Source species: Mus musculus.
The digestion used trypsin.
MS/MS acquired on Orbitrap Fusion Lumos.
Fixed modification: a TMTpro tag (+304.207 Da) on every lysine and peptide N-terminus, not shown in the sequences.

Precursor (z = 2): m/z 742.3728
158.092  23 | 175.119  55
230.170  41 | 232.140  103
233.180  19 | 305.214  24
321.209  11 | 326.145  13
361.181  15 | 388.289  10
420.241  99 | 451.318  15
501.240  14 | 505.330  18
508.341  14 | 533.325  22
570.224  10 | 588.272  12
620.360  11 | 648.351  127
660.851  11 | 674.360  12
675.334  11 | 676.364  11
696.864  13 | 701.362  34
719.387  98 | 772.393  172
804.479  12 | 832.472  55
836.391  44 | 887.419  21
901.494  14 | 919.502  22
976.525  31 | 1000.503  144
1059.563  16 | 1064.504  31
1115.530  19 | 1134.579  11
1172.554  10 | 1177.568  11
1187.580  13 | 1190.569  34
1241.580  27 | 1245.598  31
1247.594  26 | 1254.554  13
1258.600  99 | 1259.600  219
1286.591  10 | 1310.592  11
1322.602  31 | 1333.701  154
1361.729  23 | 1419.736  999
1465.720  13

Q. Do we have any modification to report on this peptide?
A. Yes, report deamidation on N1 and oxidation on M8.

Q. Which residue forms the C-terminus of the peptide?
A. R, that is, arginine.

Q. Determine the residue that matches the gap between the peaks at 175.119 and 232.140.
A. A difference of 57.021 is observed; it matches glycine (G), residue mass 57.021.

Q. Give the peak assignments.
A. 158.092 -> y(1)-NH3 | 175.119 -> y(1) | 232.140 -> y(2) | 305.214 -> intact tag | 361.181 -> y(3) | 420.241 -> b(1) | 501.240 -> y(5)-CH4SO | 505.330 -> a(2) | 533.325 -> b(2) | 588.272 -> y(6)-CH4SO | 620.360 -> a(3) | 648.351 -> b(3) | 719.387 -> b(4) | 772.393 -> y(8)-CH4SO | 804.479 -> a(5) | 832.472 -> b(5) | 836.391 -> y(8) | 887.419 -> y(9)-CH4SO | 901.494 -> b(6)-H2O | 919.502 -> b(6) | 976.525 -> b(7) | 1000.503 -> y(10)-CH4SO | 1059.563 -> b(8)-CH4SO | 1064.504 -> y(10)

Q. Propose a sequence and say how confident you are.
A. N[Deamidated]IDALSGM[Oxidation]EGR
ID confidence: 99%
Other candidates: none

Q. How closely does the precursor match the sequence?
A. Calc. m/z 742.3727, error +0.1 ppm.

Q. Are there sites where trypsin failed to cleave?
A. It has none.

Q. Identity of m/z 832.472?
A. You are looking at b(5) at m/z 832.472, which corresponds to the first 5 residues (NIDAL), charge 1+.

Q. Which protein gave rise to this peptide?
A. Troponin I, cardiac muscle (Tnni3, P48787), residues 195 to 205.